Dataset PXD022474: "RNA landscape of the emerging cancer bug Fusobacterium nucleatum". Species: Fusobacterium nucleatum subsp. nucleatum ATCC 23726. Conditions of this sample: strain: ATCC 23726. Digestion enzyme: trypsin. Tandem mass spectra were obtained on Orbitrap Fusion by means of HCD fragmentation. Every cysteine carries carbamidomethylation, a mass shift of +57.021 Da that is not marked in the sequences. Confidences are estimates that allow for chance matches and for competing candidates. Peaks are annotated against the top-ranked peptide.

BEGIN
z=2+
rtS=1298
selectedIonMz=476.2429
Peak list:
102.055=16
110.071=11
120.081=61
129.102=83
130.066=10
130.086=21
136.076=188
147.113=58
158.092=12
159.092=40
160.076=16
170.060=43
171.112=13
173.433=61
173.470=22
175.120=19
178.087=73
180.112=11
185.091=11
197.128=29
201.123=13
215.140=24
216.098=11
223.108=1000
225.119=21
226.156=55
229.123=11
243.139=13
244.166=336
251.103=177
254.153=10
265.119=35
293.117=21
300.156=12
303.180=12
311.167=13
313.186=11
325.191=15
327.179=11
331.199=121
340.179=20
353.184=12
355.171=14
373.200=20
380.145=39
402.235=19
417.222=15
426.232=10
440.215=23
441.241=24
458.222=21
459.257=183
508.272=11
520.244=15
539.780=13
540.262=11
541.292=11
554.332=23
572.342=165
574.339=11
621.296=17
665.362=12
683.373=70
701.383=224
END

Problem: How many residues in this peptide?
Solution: The peptide is 9 residues long.

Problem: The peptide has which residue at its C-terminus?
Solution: That is lysine (K).

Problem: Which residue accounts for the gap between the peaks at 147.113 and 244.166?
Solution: Gap: 97.053 | Match: proline (P) | Residue mass: 97.053

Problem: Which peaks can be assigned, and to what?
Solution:
102.06,imm. E
129.10,y1-H2O+
130.09,y1-NH3+
136.08,imm. Y
147.11,y1+
171.11,internal LG
185.09,internal SP
216.10,internal GAS
223.11,a2+
226.16,y2-H2O+
244.17,y2+
251.10,b2+
300.16,internal ELG
313.19,y3-H2O+
331.20,y3+
380.15,b3+
402.24,y4+
459.26,y5+
554.33,y6-H2O+
572.34,y6+
683.37,y7-H2O+
701.38,y7+

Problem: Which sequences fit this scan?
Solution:
- SYELGASPK [0.99]

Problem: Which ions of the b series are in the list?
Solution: b2 and b3.

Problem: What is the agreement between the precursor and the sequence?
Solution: We calculate m/z 476.2427, so the error is +0.4 ppm.

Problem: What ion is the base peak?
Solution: m/z 223.108 is due to a2+, that is, the first 2 residues (SY), charge 1+, minus CO.